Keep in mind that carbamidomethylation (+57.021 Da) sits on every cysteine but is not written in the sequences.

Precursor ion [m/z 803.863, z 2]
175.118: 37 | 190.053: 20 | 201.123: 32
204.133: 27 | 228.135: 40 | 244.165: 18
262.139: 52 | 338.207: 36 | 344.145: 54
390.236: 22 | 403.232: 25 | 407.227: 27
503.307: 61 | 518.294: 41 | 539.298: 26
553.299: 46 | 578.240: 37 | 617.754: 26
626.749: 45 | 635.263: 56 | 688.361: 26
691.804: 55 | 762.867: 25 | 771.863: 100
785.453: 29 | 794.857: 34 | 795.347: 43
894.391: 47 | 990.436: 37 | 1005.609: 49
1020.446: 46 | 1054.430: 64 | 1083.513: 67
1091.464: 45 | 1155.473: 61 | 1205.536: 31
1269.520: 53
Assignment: [-17.0265]-QIINTCM[+15.9949]NDQKDK [99%]
PTMs: cyclisation to pyroglutamate on the N-terminus and oxidation on M7; Calculated monoisotopic mass: 1605.7127 Da; Intensity explained: 56%; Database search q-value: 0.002
Marked peaks:
y2	262.139
y3	390.236
y4	518.294
y7	894.391
y8	1054.430
y9	1155.473
y9^2	578.240
y10	1269.520
y10^2	635.263
y11^2	691.804
b3	338.207
b5	553.299
y8-CH4SO	990.436
y10-NH3^2	626.749
precursor-CH4SO^2	771.863
precursor-H2O^2	794.857
precursor-NH3^2	795.347
internal-IN	228.135

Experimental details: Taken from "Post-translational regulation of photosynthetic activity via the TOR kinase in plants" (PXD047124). The sample was obtained from Nicotiana benthamiana. Sample details: material: leaf; treatment: biotin labelling; time: 2 h; extract: streptavidin enrichment of biotinylated proteins. The digesting enzyme was trypsin. Fragmentation: HCD; instrument: Q Exactive.